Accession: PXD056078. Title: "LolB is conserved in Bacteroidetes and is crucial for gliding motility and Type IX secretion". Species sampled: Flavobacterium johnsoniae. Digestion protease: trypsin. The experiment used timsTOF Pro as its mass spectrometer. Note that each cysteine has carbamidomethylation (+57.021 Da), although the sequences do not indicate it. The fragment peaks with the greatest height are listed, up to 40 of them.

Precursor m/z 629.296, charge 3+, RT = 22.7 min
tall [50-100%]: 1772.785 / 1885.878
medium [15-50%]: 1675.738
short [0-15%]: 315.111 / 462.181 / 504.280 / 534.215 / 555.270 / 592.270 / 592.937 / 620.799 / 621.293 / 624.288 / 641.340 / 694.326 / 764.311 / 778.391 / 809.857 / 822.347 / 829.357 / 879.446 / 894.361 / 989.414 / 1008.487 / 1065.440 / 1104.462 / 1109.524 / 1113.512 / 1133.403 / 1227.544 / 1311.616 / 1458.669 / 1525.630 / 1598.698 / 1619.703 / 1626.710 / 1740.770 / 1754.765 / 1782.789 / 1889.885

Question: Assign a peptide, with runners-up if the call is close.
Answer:
#1 LPGCFAMTETHHGSNVK: 0.99

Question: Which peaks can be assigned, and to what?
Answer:
y(16)+	1772.79
parent+	1885.88
y(15)+	1675.74
y(13)+	1458.67
y(6)+	641.34
y(12)+	1311.62
y(16)-H2O+	1754.77
y(5)+	504.28
y(8)+	879.45
y(9)+	1008.49
y(15)-H2O++	829.36
y(10)++	555.27
b(9)-H2O+	989.41
b(11)-H2O+	1227.54
y(14)++	809.86
int PGC	315.11
y(10)+	1109.52
y(11)++	620.80
int PGCF	462.18
y(7)+	778.39

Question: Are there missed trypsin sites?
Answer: None.